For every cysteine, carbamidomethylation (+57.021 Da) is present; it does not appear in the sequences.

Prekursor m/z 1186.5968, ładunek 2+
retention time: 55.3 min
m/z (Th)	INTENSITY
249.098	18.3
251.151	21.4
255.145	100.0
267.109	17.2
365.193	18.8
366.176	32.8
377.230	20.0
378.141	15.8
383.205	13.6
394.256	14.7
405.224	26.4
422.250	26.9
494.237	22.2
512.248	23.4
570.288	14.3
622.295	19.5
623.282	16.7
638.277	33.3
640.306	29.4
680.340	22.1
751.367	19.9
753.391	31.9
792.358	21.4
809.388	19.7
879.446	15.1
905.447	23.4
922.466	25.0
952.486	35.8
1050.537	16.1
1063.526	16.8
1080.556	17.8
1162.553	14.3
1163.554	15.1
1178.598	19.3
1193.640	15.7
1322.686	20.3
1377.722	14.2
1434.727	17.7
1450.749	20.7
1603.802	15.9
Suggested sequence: [Carbamyl]-KLHEEEIQELQAQIQEQHV
Conf.: very strong, 99%
Modified residues: carbamylation on the N-terminus | Formula: C101H162N30O36 | Calculated mass: 2371.1768 Da | Intensity explained: 79% | Cleavages seen: 13 of 18 | Order not shown by the fragments: K1-H3, A12-Q13, H18-V19
Labelled peaks: [(249.098, "internal HE-H2O"), (251.151, "internal LH"), (255.145, "y2"), (267.109, "internal HE"), (365.193, "y3-H2O"), (366.176, "y3-NH3"), (383.205, "y3"), (394.256, "a3"), (405.224, "b3-NH3"), (422.250, "b3"), (494.237, "y4-H2O"), (512.248, "y4"), (622.295, "y5-H2O"), (623.282, "y5-NH3"), (640.306, "y5"), (680.340, "b5"), (753.391, "y6"), (792.358, "b6-NH3"), (809.388, "b6"), (905.447, "b7-NH3"), (922.466, "b7"), (952.486, "y8"), (1050.537, "b8"), (1063.526, "y9-NH3"), (1080.556, "y9"), (1162.553, "b9-NH3"), (1163.554, "b9-NH3 13C"), (1193.640, "y10"), (1322.686, "y11"), (1450.749, "y12")]

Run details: The sample was obtained from Homo sapiens. Experimental condition: clinical group: histologically normal; time: adult; material: monocytes; extract: basic reversed-phase peptide fractionation; method: basic reversed-phase fractionation, LTQ Orbitrap Elite; fraction: 22. Fragmentation = HCD.